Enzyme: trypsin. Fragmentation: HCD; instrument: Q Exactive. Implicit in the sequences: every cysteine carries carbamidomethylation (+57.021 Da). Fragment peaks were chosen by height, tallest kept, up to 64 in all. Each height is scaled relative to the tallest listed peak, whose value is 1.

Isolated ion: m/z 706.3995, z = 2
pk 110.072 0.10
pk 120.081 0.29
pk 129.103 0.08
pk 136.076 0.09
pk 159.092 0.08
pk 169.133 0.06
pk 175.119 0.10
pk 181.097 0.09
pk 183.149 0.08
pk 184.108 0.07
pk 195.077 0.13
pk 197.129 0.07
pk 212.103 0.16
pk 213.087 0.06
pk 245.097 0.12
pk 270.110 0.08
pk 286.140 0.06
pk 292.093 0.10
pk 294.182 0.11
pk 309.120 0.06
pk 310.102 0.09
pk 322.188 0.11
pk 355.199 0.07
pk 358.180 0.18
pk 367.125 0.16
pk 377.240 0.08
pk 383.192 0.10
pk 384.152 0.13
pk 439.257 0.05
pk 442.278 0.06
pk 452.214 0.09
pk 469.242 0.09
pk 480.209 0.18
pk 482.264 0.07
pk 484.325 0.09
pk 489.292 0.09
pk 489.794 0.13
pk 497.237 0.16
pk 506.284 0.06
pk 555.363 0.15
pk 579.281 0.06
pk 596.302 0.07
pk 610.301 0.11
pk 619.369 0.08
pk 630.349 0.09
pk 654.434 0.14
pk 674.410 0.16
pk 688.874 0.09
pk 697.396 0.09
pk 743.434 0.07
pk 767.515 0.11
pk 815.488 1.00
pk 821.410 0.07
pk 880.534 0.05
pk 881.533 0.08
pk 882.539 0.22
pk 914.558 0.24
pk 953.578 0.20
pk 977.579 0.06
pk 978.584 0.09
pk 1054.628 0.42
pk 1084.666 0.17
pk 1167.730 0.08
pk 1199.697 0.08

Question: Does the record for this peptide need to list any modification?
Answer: Yes. What should be reported: oxidation on M1.

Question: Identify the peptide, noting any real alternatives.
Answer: M[Oxidation]PITADLVAPVLR
Conf.: near certain
Next best: none in contention

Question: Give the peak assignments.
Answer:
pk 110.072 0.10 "?"
pk 120.081 0.29 "?"
pk 129.103 0.08 "?"
pk 136.076 0.09 "?"
pk 159.092 0.08 "?"
pk 169.133 0.06 "?"
pk 175.119 0.10 "y1"
pk 181.097 0.09 "b2-CH4SO"
pk 183.149 0.08 "?"
pk 184.108 0.07 "?"
pk 195.077 0.13 "?"
pk 197.129 0.07 "?"
pk 212.103 0.16 "?"
pk 213.087 0.06 "?"
pk 245.097 0.12 "b2"
pk 270.110 0.08 "?"
pk 286.140 0.06 "?"
pk 292.093 0.10 "?"
pk 294.182 0.11 "b3-CH4SO"
pk 309.120 0.06 "?"
pk 310.102 0.09 "?"
pk 322.188 0.11 "?"
pk 355.199 0.07 "?"
pk 358.180 0.18 "b3"
pk 367.125 0.16 "?"
pk 377.240 0.08 "?"
pk 383.192 0.10 "?"
pk 384.152 0.13 "?"
pk 439.257 0.05 "?"
pk 442.278 0.06 "?"
pk 452.214 0.09 "?"
pk 469.242 0.09 "?"
pk 480.209 0.18 "?"
pk 482.264 0.07 "?"
pk 484.325 0.09 "y4"
pk 489.292 0.09 "?"
pk 489.794 0.13 "?"
pk 497.237 0.16 "?"
pk 506.284 0.06 "?"
pk 555.363 0.15 "y5"
pk 579.281 0.06 "?"
pk 596.302 0.07 "?"
pk 610.301 0.11 "?"
pk 619.369 0.08 "?"
pk 630.349 0.09 "?"
pk 654.434 0.14 "y6"
pk 674.410 0.16 "?"
pk 688.874 0.09 "?"
pk 697.396 0.09 "precursor-H2O++"
pk 743.434 0.07 "?"
pk 767.515 0.11 "y7"
pk 815.488 1.00 "?"
pk 821.410 0.07 "?"
pk 880.534 0.05 "?"
pk 881.533 0.08 "?"
pk 882.539 0.22 "y8"
pk 914.558 0.24 "?"
pk 953.578 0.20 "y9"
pk 977.579 0.06 "?"
pk 978.584 0.09 "?"
pk 1054.628 0.42 "y10"
pk 1084.666 0.17 "?"
pk 1167.730 0.08 "?"
pk 1199.697 0.08 "?"

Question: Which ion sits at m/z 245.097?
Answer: Assignment for m/z 245.097: b2, i.e. the first 2 residues (MP), charge 1+.

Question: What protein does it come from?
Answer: Dual E2 ubiquitin-conjugating enzyme/E3 ubiquitin-protein ligase BIRC6 (BIRC6, A0A8V0XP61, Gallus gallus), residues 3445 to 3457; it is shared, with other genes numbering 1.

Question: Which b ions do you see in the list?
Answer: b2 and b3.